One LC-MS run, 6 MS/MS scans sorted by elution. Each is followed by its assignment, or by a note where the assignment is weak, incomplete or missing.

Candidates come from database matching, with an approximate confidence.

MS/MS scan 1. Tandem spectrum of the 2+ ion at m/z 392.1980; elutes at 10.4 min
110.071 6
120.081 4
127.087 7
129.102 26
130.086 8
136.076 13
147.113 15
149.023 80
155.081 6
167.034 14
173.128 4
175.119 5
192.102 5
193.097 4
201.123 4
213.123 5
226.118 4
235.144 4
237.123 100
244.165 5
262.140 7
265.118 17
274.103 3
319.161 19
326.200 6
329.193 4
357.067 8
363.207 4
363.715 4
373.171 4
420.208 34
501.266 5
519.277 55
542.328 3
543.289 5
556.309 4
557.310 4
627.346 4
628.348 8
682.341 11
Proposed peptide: TYVTGDK (almost certain)
Organism: Phaffia rhodozyma
Neutral mass: 782.381 Da
Marked peaks:
110.071 6 unassigned
120.081 4 unassigned
127.087 7 unassigned
129.102 26 y1-H2O
130.086 8 y1-NH3
136.076 13 Imm-Y
147.113 15 y1
149.023 80 unassigned
155.081 6 unassigned
167.034 14 unassigned
173.128 4 int VT-CO
175.119 5 unassigned
192.102 5 unassigned
193.097 4 unassigned
201.123 4 int VT
213.123 5 unassigned
226.118 4 unassigned
235.144 4 unassigned
237.123 100 a2
244.165 5 unassigned
262.140 7 y2
265.118 17 b2
274.103 3 int TGD
319.161 19 y3
326.200 6 unassigned
329.193 4 unassigned
357.067 8 unassigned
363.207 4 unassigned
363.715 4 unassigned
373.171 4 int VTGD
420.208 34 y4
501.266 5 y5-H2O
519.277 55 y5
542.328 3 unassigned
543.289 5 unassigned
556.309 4 unassigned
557.310 4 unassigned
627.346 4 unassigned
628.348 8 unassigned
682.341 11 y6

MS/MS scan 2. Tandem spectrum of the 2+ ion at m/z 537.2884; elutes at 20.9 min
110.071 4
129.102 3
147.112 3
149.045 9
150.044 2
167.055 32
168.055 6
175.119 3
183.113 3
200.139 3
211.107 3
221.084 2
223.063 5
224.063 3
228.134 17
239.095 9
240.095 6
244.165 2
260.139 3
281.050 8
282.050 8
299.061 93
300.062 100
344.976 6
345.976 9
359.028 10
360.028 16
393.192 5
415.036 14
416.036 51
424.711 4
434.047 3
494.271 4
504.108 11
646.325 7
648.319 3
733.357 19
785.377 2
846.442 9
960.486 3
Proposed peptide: LNISSQQQR (highly likely)
Organism: Phaffia rhodozyma
Neutral mass: 1072.562 Da
Marked peaks:
110.071 4 unassigned
129.102 3 unassigned
147.112 3 unassigned
149.045 9 unassigned
150.044 2 unassigned
167.055 32 unassigned
168.055 6 unassigned
175.119 3 y1
183.113 3 unassigned
200.139 3 a2
211.107 3 b2-NH3
221.084 2 unassigned
223.063 5 unassigned
224.063 3 unassigned
228.134 17 b2
239.095 9 unassigned
240.095 6 unassigned
244.165 2 unassigned
260.139 3 unassigned
281.050 8 unassigned
282.050 8 unassigned
299.061 93 unassigned
300.062 100 unassigned
344.976 6 unassigned
345.976 9 unassigned
359.028 10 unassigned
360.028 16 unassigned
393.192 5 unassigned
415.036 14 unassigned
416.036 51 unassigned
424.711 4 unassigned
434.047 3 unassigned
494.271 4 unassigned
504.108 11 unassigned
646.325 7 y5
648.319 3 unassigned
733.357 19 y6
785.377 2 unassigned
846.442 9 y7
960.486 3 y8

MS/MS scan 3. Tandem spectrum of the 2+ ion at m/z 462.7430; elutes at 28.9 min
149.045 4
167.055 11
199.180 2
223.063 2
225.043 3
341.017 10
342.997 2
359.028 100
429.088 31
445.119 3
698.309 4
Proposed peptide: ILSSAYDR (about even)
Neutral mass: 923.471 Da
Marked peaks:
149.045 4 unassigned
167.055 11 unassigned
199.180 2 a2
223.063 2 unassigned
225.043 3 unassigned
341.017 10 unassigned
342.997 2 unassigned
359.028 100 unassigned
429.088 31 unassigned
445.119 3 unassigned
698.309 4 y6

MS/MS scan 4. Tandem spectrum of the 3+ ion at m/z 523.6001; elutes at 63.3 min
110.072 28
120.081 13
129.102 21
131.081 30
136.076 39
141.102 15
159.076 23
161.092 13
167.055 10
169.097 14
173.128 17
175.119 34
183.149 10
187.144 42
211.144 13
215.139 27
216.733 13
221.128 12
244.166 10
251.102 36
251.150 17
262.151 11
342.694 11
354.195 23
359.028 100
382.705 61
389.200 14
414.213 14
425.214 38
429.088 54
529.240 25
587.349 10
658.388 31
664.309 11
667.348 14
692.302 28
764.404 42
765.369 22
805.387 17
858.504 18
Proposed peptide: DYLHYIPK(+114.04)YSR (almost certain)
Organism: Phaffia rhodozyma
Neutral mass: 1567.778 Da
Marked peaks:
110.072 28 Imm-H
120.081 13 unassigned
129.102 21 unassigned
131.081 30 unassigned
136.076 39 Imm-Y
141.102 15 unassigned
159.076 23 unassigned
161.092 13 unassigned
167.055 10 unassigned
169.097 14 unassigned
173.128 17 unassigned
175.119 34 y1
183.149 10 unassigned
187.144 42 unassigned
211.144 13 unassigned
215.139 27 unassigned
216.733 13 unassigned
221.128 12 unassigned
244.166 10 unassigned
251.102 36 a2
251.150 17 unassigned
262.151 11 y2
342.694 11 unassigned
354.195 23 unassigned
359.028 100 unassigned
382.705 61 y5++
389.200 14 unassigned
414.213 14 int YLH
425.214 38 y3
429.088 54 unassigned
529.240 25 b4
587.349 10 unassigned
658.388 31 unassigned
664.309 11 a5
667.348 14 y4
692.302 28 b5
764.404 42 y5
765.369 22 unassigned
805.387 17 b6
858.504 18 unassigned

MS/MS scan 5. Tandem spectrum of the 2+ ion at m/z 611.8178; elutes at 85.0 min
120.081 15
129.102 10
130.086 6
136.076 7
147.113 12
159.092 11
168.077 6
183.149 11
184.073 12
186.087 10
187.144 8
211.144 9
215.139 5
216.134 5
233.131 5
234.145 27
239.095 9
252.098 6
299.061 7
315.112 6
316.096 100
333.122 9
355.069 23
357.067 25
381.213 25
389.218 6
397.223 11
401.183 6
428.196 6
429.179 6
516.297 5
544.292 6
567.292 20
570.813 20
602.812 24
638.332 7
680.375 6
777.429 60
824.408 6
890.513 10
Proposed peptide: QGM(+15.99)LPLWFSK (almost certain)
Organism: Phaffia rhodozyma
Neutral mass: 1221.621 Da
Marked peaks:
120.081 15 Imm-F
129.102 10 y1-H2O
130.086 6 y1-NH3
136.076 7 unassigned
147.113 12 y1
159.092 11 Imm-W
168.077 6 b2-H2O
183.149 11 int LP-CO
184.073 12 unassigned
186.087 10 b2
187.144 8 unassigned
211.144 9 int LP
215.139 5 unassigned
216.134 5 y2-H2O
233.131 5 unassigned
234.145 27 y2
239.095 9 unassigned
252.098 6 unassigned
299.061 7 unassigned
315.112 6 b3-H2O
316.096 100 b3-NH3
333.122 9 b3
355.069 23 unassigned
357.067 25 unassigned
381.213 25 y3
389.218 6 y6++
397.223 11 int PLW
401.183 6 unassigned
428.196 6 b4-H2O
429.179 6 b4-NH3
516.297 5 unassigned
544.292 6 int PLWF
567.292 20 y4
570.813 20 unassigned
602.812 24 p-H2O++
638.332 7 b6-H2O
680.375 6 y5
777.429 60 y6
824.408 6 b7-H2O
890.513 10 y7

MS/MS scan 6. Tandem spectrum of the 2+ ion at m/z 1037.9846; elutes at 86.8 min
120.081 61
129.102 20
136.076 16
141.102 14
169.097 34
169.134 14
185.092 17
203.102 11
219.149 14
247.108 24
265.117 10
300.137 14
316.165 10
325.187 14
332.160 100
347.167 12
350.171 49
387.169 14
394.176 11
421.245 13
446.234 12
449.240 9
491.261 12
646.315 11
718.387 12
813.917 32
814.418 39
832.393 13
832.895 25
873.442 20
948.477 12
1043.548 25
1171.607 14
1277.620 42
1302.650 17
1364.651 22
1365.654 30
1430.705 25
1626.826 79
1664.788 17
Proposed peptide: YTFPAMSPTMTEGGIASWK (highly likely)
Organism: Phaffia rhodozyma
Neutral mass: 2073.955 Da
Marked peaks:
120.081 61 Imm-F
129.102 20 y1-H2O
136.076 16 Imm-Y
141.102 14 unassigned
169.097 34 unassigned
169.134 14 unassigned
185.092 17 unassigned
203.102 11 unassigned
219.149 14 unassigned
247.108 24 b2-H2O
265.117 10 b2
300.137 14 int PAM
316.165 10 y2-NH3
325.187 14 unassigned
332.160 100 unassigned
347.167 12 unassigned
350.171 49 unassigned
387.169 14 int PAMS
394.176 11 b3-H2O
421.245 13 unassigned
446.234 12 unassigned
449.240 9 unassigned
491.261 12 y4
646.315 11 unassigned
718.387 12 y7
813.917 32 unassigned
814.418 39 unassigned
832.393 13 y16++
832.895 25 y16++ isotope
873.442 20 unassigned
948.477 12 y9
1043.548 25 unassigned
1171.607 14 unassigned
1277.620 42 y12
1302.650 17 unassigned
1364.651 22 y13
1365.654 30 y13 isotope
1430.705 25 unassigned
1626.826 79 unassigned
1664.788 17 unassigned

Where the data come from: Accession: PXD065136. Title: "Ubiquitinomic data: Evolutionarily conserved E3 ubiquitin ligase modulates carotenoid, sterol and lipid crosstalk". Organism: Phaffia rhodozyma. Proteins were extracted from 12 h cultures in urea buffer, alkylated with iodoacetamide, digested with trypsin and desalted on C18. K-ε-GG peptides were enriched by antibody. Analysis used nanoLC C18 on a Q Exactive HF-X in positive mode, DDA top20 with HCD. Recorded for this sample: strain: CBS 6938; material: cells; time: 12 h culture; extract: K-ε-GG ubiquitin remnant peptide enrichment. Protease used: trypsin. Spectra were recorded on Q Exactive HF-X using HCD fragmentation.